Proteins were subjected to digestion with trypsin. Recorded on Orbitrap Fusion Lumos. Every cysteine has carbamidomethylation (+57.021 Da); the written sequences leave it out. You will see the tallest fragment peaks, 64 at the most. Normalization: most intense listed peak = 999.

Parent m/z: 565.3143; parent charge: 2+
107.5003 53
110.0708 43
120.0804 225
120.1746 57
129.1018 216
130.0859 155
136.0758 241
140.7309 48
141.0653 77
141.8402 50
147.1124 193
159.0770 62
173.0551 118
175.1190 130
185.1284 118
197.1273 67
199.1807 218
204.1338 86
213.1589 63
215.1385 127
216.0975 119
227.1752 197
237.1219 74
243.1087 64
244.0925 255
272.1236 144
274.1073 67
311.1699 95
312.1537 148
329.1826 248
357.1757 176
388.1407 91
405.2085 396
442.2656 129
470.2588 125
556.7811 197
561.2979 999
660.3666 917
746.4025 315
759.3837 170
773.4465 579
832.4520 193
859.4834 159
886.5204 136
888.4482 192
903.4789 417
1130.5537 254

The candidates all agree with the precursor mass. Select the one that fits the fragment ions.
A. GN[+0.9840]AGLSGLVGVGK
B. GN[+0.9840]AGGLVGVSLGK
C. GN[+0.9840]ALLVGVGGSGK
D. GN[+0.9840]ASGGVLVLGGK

The peptide is GN[+0.9840]ALLVGVGGSGK (C).

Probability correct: 0.98
Annotated peaks: {"y1-H2O": 129.10, "y1-NH3": 130.09, "y1": 147.11, "b2": 173.06, "int AL": 185.13, "int LL-CO": 199.18, "y2": 204.13, "int LV": 213.16, "a3": 216.10, "int LL": 227.18, "b3": 244.09, "a4": 329.18, "b4": 357.18, "y5": 405.21, "a5": 442.27, "b5": 470.26, "y7": 561.30, "y8": 660.37, "y9": 773.45}